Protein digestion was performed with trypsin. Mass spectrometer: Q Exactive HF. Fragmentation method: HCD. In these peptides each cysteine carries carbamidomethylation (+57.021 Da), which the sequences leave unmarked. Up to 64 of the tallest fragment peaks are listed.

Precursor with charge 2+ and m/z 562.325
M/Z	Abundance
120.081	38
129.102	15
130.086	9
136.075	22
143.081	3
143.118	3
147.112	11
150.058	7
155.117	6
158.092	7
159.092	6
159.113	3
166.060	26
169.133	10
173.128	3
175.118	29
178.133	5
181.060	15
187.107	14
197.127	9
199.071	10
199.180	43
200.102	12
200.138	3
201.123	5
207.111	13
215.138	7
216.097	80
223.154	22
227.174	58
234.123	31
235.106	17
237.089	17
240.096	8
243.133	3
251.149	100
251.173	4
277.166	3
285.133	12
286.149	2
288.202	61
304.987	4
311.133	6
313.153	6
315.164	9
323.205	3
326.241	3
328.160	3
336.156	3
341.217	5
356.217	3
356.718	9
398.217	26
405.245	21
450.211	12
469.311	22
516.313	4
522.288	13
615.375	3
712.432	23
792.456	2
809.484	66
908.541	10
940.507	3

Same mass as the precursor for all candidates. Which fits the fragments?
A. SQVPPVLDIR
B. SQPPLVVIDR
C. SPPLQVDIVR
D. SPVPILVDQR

Option A. b and y ions with a match: 10 for A, 4 for B, 1 for C and 1 for D.

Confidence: very strong, 99%
Peaks accounted for:
* 175.118 = y1
* 288.202 = y2
* 516.313 = y4
* 615.375 = y5
* 712.432 = y6
* 356.718 = y6++
* 809.484 = y7
* 405.245 = y7++
* 216.097 = b2
* 315.164 = b3
* 158.092 = y1-NH3
* 792.456 = y7-NH3
* 199.071 = b2-NH3
* 522.288 = int. PPVLD